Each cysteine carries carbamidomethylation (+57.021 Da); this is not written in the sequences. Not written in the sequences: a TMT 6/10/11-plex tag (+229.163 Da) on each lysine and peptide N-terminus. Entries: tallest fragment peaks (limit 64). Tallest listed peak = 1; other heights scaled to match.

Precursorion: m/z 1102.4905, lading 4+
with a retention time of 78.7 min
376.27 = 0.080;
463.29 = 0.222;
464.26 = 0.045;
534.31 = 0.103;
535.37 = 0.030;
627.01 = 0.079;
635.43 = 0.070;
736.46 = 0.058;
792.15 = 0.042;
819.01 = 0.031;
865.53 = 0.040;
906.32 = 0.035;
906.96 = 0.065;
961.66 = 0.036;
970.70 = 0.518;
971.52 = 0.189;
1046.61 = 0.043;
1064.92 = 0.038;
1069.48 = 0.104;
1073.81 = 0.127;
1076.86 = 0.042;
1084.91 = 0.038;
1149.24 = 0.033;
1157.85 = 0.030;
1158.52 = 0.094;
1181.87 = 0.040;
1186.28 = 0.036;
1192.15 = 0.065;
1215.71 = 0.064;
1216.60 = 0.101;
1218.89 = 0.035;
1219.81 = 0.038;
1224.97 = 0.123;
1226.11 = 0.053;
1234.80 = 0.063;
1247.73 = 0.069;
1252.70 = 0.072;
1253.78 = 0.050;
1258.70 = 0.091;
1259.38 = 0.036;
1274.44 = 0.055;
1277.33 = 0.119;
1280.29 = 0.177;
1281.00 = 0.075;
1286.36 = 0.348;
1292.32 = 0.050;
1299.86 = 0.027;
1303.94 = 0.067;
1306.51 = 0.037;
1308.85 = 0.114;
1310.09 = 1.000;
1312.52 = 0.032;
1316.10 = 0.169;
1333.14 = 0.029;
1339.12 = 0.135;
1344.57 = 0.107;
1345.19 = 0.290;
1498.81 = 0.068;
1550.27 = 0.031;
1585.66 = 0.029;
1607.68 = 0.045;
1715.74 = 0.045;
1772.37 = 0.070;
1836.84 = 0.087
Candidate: TINNQHSVESQDNDQPDYDSVAS[Phospho]DEDTDLETTASK, tentative; alternatively TINNQHSVESQDNDQPDYDSVASDEDT[Phospho]DLETTASK, doubtful; alternatively TINNQHSVESQDNDQPDYDS[Phospho]VASDEDTDLETTASK, doubtful
Localization is not certain.
Protein's organism: Homo sapiens; Neutral mass: 4405.933 Da
Peak labels (first sequence): 970.70 (b15++); 463.29 (y2); 1316.10 (y33-H2O+++); 1308.85 (b21++); 1344.57 (b22++); 534.31 (y3); 376.27 (y1); 627.01 (b9++); 1252.70 (b9); 635.43 (y4); 1215.71 (b19++); 736.46 (y5); 1253.78 (b9 M+1); 464.26 (y2 M+1); 792.15 (b12++); 865.53 (y6); 535.37 (y3 M+1)

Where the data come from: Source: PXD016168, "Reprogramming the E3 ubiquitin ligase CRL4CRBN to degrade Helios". Sample source (organism): Homo sapiens. Experimental condition: run type: fraction series; strain: Jurkat; material: cells; health: T-cell acute lymphoblastic leukemia cell line; time: 4 hours; tmt channels: vehicle (DMSO) x3, ALV1 1 µM, ALV2 1 µM; fraction: 1. The proteins had been digested by trypsin. Instrument: Orbitrap Fusion Lumos (fragmentation by CID). Fragment masses are of low resolution, good to about 0.5 m/z.